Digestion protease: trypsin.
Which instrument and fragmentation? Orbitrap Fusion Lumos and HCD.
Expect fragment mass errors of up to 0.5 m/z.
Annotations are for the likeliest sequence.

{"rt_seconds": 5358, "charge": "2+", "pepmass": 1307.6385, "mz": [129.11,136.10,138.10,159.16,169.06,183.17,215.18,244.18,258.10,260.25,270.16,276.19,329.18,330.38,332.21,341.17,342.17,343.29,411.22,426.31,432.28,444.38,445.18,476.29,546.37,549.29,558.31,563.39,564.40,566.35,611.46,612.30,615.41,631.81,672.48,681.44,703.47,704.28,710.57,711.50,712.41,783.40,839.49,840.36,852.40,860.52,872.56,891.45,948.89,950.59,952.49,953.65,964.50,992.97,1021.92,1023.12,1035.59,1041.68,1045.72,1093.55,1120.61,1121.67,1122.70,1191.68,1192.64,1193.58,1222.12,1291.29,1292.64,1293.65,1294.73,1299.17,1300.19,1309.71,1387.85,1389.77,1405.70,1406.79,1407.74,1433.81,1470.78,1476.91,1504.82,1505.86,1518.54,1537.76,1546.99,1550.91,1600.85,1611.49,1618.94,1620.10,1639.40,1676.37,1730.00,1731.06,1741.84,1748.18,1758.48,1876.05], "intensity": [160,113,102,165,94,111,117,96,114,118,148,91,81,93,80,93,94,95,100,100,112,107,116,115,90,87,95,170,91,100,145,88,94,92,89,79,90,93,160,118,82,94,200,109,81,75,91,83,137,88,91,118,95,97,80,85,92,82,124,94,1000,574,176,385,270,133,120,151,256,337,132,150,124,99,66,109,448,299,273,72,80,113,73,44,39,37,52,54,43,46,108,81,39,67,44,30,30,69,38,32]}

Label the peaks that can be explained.
1120.61 -> y10; 1121.67 -> y10 M+1; 1405.70 -> y13; 1191.68 -> y11; 1406.79 -> y13 M+1; 1192.64 -> y11 M+1; 1292.64 -> y12; 839.49 -> y7; 563.39 -> y5; 129.11 -> y1-H2O; 260.25 -> b3; 476.29 -> y4; 1618.94 -> y15; 1093.55 -> b11-NH3; 952.49 -> y8; 276.19 -> y2; 546.37 -> y5-NH3; 703.47 -> y13++; 329.18 -> b4-H2O; 1620.10 -> y15 M+1; 1504.82 -> y14; 1387.85 -> y13-H2O; 1505.86 -> y14 M+1; 1730.00 -> y16-NH3; 1600.85 -> y15-H2O; 1876.05 -> y17; 1731.06 -> y16-NH3 M+1

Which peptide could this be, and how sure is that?
GMASFTGSEQNVLTAPAIEFSSLEK (high, 99%)